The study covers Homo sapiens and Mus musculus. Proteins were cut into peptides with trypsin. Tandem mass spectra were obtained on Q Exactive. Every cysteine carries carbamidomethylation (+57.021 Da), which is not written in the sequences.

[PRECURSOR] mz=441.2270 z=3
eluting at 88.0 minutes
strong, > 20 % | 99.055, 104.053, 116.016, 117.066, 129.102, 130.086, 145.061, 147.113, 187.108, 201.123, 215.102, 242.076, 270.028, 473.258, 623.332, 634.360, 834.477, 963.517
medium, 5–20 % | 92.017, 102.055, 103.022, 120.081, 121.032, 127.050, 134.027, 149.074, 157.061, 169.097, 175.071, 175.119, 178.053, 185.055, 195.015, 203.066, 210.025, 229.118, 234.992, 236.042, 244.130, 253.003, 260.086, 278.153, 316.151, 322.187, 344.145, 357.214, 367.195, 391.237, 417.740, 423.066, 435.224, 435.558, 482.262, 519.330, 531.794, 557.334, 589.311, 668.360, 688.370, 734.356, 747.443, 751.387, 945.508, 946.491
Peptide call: GSDVESLDKLMK - secure, 99%
Mods: none | Error: -0.3 ppm | Bonds covered: 10 of 11 | Taxon: Homo sapiens | Precursor neutral mass: 1320.659 Da
Ions assigned: 187.11 = int DV-CO | 117.07 = a2 | 129.10 = y1-H2O | 834.48 = y7 | 145.06 = b2 | 104.05 = Imm-M | 473.26 = y8-H2O²⁺ | 147.11 = y1 | 215.10 = int DV | 963.52 = y8 | 201.12 = int SL | 130.09 = y1-NH3 | 634.36 = y5 | 242.08 = b3-H2O | 417.74 = y7²⁺ | 229.12 = int VE | 482.26 = y8²⁺ | 531.79 = y9²⁺ | 127.05 = b2-H2O | 589.31 = y10²⁺ | 102.06 = Imm-E | 519.33 = y4 | 203.07 = int SD | 278.15 = y2 | 391.24 = y3 | 747.44 = y6 | 175.07 = int SD-CO | 435.56 = prec-H2O³⁺ iso1 | 435.22 = prec-H2O³⁺ | 244.13 = int DK | 344.15 = int DVE | 357.21 = int LDK | 945.51 = y8-H2O | 185.06 = int SD-H2O | 946.49 = y8-NH3 | 316.15 = int VES | 260.09 = b3